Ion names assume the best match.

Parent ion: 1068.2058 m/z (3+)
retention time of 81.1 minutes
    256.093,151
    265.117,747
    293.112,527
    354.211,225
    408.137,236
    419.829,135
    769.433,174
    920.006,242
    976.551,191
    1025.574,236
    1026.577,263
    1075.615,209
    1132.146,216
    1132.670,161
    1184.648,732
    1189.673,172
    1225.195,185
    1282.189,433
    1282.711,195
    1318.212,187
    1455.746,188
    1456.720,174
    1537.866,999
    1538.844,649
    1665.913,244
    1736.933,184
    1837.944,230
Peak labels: no ion series assigned
Ranked matches: unidentified
Precursor neutral mass: 3201.596 Da

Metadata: Source species: Streptococcus mutans serotype C. Conditions of this sample: material: cytoplasmic membrane; medium: Terleckyj defined medium; genotype: srtA deletion. The proteins underwent trypsin digestion. Measurements were performed with Q Exactive HF as the instrument.